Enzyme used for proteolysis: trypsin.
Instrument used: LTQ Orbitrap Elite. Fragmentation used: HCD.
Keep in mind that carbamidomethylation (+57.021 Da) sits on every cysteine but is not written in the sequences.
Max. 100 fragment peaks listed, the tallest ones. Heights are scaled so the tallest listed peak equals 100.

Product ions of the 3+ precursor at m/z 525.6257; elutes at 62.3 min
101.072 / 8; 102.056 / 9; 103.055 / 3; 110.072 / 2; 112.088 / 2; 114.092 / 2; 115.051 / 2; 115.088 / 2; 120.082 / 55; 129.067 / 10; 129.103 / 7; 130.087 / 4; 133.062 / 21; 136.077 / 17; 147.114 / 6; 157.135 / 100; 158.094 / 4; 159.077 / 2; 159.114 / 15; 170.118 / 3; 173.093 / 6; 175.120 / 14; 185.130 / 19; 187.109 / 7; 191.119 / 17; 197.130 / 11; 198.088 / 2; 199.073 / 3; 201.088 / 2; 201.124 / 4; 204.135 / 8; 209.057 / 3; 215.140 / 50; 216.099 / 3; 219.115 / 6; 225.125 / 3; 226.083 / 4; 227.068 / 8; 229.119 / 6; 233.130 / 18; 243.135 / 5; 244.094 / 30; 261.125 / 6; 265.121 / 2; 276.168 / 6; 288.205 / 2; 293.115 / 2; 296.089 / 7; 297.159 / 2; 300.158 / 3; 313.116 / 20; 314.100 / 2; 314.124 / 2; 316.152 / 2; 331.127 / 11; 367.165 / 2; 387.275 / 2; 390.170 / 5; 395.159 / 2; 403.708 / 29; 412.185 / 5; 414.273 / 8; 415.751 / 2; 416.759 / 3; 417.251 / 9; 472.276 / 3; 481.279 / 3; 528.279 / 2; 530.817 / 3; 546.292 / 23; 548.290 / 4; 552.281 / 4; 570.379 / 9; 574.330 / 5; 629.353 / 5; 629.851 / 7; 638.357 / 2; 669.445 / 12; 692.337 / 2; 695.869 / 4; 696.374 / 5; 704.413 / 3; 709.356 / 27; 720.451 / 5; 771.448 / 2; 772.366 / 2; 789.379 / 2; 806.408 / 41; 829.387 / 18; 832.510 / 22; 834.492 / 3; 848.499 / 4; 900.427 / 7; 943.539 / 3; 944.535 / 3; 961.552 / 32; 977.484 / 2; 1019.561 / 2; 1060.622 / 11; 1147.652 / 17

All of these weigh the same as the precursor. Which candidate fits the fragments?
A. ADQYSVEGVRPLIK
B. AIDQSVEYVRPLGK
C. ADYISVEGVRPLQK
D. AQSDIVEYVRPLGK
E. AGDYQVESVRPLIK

B, sequence AIDQSVEYVRPLGK. b and y ions that find a matching peak: 1 for A, 18 for B, 1 for C, 12 for D and 3 for E.

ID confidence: 99%
What each peak is:
m/z 157.135: a2
m/z 961.552: y8
m/z 832.510: y7
m/z 313.116: int. DQS-H2O
m/z 185.130: b2
m/z 1147.652: y10
m/z 136.077: immonium Y
m/z 159.114: y3++
m/z 669.445: y6
m/z 331.127: int. DQS
m/z 1060.622: y9
m/z 102.056: immonium E
m/z 570.379: y5
m/z 204.135: y2
m/z 414.273: y4
m/z 101.072: immonium Q
m/z 629.851: y11-NH3++
m/z 129.103: y1-H2O
m/z 187.109: y2-NH3
m/z 147.114: y1
m/z 574.330: y10++
m/z 696.374: y12++ isotope
m/z 629.353: y11-H2O++
m/z 695.869: y12++
m/z 130.087: y1-NH3
m/z 548.290: int. EYVR
m/z 481.279: y8++
m/z 944.535: y8-NH3
m/z 943.539: y8-H2O
m/z 300.158: b3
m/z 416.759: y7++
m/z 530.817: y9++
m/z 472.276: y8-H2O++
m/z 112.088: immonium R-NH3
m/z 316.152: int. SVE
m/z 638.357: y11++
Probable second peptide in the scan: FAGGYFETR, charge 2, m/z 524.25; its peaks: y1 175.120, b2 219.115, y2 276.168, y4 552.281, y6 772.366, y7 829.387, y8 900.427